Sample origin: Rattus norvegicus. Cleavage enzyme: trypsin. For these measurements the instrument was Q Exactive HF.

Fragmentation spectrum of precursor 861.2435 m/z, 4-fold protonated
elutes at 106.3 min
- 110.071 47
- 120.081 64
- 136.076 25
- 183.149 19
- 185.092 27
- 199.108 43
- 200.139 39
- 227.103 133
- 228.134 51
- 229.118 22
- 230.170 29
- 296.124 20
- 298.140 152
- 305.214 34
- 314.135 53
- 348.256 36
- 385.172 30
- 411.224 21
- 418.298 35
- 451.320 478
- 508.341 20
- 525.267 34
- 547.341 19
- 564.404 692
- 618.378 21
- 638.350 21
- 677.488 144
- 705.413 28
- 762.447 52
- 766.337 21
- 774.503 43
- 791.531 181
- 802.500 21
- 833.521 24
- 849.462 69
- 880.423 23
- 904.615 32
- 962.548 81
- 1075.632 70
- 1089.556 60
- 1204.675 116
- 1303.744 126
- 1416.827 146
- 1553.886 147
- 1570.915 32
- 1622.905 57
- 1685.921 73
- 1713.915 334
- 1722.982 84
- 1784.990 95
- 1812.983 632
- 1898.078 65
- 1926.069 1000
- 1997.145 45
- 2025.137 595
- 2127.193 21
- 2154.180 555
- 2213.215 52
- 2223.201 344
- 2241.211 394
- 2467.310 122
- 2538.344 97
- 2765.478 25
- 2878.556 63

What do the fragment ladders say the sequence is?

In neutral form, the 4+ precursor at m/z 861.2435 has a mass of 3440.945 Da.

y series from the C-terminal end, starting value H2O + H+ (19.018):
y1 451.320: +432.302 = K(+304.21)
y2 564.404: +113.084 = L/I
y3 677.488: +113.084 = L/I
y4 791.531: +114.043 = N
y5 904.615: +113.084 = L/I
Delta mass, final y ion to intact peptide (MH+): 2537.34 = a stretch of undetermined residues

Beginning at a proton (1.007), read the b ions from the N-terminus:
b1 418.298: +417.291 = L/I with the terminal +304.21
b2 547.341: +129.043 = E
b3 618.378: +71.037 = A
b4 705.413: +87.035 = S
b6 849.462: +144.049 = possibly G + S (order not shown)
b7 962.548: +113.086 = L/I
b8 1075.632: +113.084 = L/I
b9 1204.675: +129.043 = E
b10 1303.744: +99.069 = V
b11 1416.827: +113.083 = L/I
b12 1553.886: +137.059 = H
b13 1713.915: +160.029 = C(+57.02)
b14 1812.983: +99.068 = V
b15 1926.069: +113.086 = L/I
b16 2025.137: +99.068 = V
b17 2154.180: +129.043 = E
b18 2241.211: +87.031 = S
b20 2467.310: +226.099 = possibly E + P (order not shown)
b21 2538.344: +71.034 = A
b23 2765.478: +227.134 = possibly A + R, or L/I + N, or Q + V (order not shown)
b24 2878.556: +113.078 = L/I
Beyond the last b ion, up to the whole peptide (MH+, less water): 545.39 = possibly K(+304.21) + L/I (order not shown)

Reading, N- to C-terminus: [+304.2071]-LEAS[gap 144.049]LLEVLHC[+57.0215]VLVES[gap 226.099]ALNLLK[+304.2071] (unresolved stretches are given as masses). Leu and Ile weigh the same, so both are written L.

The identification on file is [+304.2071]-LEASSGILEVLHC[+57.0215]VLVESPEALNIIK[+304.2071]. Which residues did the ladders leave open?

SG weighs 144.053, for the gap of 144.049.
PE weighs 226.095, for the gap of 226.099.
Peptide mass: 3440.945 Da (calculated).

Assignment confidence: high, 99%
Assigned peaks: 451.320 is y1, 564.404 is y2, 677.488 is y3, 791.531 is y4, 904.615 is y5, 418.298 is b1, 547.341 is b2, 618.378 is b3, 705.413 is b4, 849.462 is b6, 962.548 is b7, 1075.632 is b8, 1204.675 is b9, 1303.744 is b10, 1416.827 is b11, 1553.886 is b12, 1713.915 is b13, 1812.983 is b14, 1926.069 is b15, 2025.137 is b16, 2154.180 is b17, 2241.211 is b18, 2467.310 is b20, 2538.344 is b21, 2765.478 is b23, 2878.556 is b24, 774.503 is y4-NH3, 2223.201 is b18-H2O, 1685.921 is a13, 1784.990 is a14, 1898.078 is a15, 1997.145 is a16, 2213.215 is a18, 185.092 is internal-SP, 199.108 is internal-PE-CO, 200.139 is internal-LN-CO, 227.103 is internal-PE, 228.134 is internal-LN, 229.118 is internal-EV, 296.124 is internal-ESP-H2O, 298.140 is internal-PEA, 314.135 is internal-ESP, 385.172 is internal-SPEA, 411.224 is internal-PEAL, 525.267 is internal-PEALN, 638.350 is internal-PEALNI, 110.071 is immonium H, 305.214 is cleaved tag